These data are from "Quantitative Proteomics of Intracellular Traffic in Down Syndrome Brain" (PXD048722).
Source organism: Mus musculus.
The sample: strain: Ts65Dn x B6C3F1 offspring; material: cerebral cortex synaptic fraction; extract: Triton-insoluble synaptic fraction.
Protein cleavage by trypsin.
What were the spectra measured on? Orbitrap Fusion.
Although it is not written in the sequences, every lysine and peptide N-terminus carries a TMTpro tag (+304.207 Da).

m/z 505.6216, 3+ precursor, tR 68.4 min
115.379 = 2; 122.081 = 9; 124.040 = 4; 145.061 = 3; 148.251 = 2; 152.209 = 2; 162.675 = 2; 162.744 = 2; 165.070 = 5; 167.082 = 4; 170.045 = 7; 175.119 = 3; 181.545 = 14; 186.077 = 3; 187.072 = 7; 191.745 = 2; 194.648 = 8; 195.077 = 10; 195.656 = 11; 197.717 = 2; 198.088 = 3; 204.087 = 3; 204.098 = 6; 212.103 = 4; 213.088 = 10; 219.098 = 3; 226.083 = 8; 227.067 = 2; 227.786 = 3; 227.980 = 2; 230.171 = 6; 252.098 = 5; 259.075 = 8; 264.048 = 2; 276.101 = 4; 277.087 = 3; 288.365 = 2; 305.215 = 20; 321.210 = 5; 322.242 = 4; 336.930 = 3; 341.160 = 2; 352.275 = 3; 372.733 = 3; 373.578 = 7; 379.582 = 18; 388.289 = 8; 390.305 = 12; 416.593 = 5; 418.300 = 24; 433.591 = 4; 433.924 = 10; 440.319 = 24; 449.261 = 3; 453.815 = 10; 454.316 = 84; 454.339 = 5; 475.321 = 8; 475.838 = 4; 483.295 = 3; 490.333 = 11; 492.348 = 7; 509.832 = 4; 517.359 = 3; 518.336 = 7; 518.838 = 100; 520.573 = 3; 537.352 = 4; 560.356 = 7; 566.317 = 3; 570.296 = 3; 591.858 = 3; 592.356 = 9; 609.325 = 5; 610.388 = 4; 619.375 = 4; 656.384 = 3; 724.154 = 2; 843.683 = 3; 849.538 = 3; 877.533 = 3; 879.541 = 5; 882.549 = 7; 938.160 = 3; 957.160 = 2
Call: IGKEM[Oxidation]QNA
How sure: 98%
Modified residues: oxidation on M5
Elemental formula: C52[13C]14H113N13[15N]4O20S
Calculated mass: 1513.8420 Da
Measured neutral mass: 1513.843 Da
Stretches of unproven order: N7-A8
Ions assigned: 187.072 [y2-NH3], 204.098 [y2], 305.215 [whole tag], 390.305 [a1], 418.300 [b1], 454.316 [b3++], 475.321 [b2], 509.832 [b4-H2O++], 518.838 [b4++], 592.356 [b5++], 619.375 [GKE internal], 656.384 [b6++]